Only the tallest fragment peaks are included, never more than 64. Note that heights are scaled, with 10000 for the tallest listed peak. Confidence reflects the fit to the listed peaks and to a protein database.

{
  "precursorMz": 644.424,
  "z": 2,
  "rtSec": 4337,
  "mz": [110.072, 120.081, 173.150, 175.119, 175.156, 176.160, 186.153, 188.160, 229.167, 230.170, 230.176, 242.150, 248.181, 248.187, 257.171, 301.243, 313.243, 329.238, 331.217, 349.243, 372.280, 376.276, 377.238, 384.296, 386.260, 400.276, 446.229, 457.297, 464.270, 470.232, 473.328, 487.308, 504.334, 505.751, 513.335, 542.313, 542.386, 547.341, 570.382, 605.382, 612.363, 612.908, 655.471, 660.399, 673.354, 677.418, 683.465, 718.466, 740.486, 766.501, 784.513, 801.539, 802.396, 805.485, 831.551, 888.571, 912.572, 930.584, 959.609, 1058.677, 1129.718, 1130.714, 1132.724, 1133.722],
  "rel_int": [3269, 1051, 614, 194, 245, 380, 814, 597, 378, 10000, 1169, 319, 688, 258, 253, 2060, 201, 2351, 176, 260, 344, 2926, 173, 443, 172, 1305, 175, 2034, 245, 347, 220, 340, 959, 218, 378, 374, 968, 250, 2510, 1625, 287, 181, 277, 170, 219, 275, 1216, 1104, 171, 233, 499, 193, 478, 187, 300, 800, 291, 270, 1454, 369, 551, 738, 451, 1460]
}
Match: (tmt)-VAGLLTQK(tmt) (prob. 99%)
Intensity explained: 63%; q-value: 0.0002; Source protein: Cation-independent mannose-6-phosphate receptor (IGF2R, P11717); Species: Homo sapiens; Observed mass: 1286.833 Da
Peak identities:
| m/z | ion |
|---|---|
| 230.170 | intact tag |
| 242.150 | internal-AGL |
| 301.243 | a1 |
| 329.238 | b1 |
| 372.280 | a2 |
| 376.276 | y1 |
| 400.276 | b2 |
| 457.297 | b3 |
| 487.308 | y2-NH3 |
| 504.334 | y2 |
| 542.386 | a4 |
| 570.382 | b4 |
| 605.382 | y3 |
| 655.471 | a5 |
| 683.465 | b5 |
| 718.466 | y4 |
| 766.501 | b6-H2O |
| 784.513 | b6 |
| 831.551 | y5 |
| 888.571 | y6 |
| 912.572 | b7 |
| 959.609 | y7 |
Apparently also in the isolation window: (tmt)-PSQMEHAM(ox)ETM(ox)MFTFHK(tmt) [z=4] - y2 513.335, b3 542.313, y3 660.399, b4 673.354, b5 802.396

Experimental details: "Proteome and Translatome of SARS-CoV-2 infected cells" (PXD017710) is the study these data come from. The sample comes from Homo sapiens. Recorded for this sample: run type: fraction series; material: cells; fraction: 8. For digestion, trypsin was used. Fragmentation: HCD; instrument: Q Exactive HF.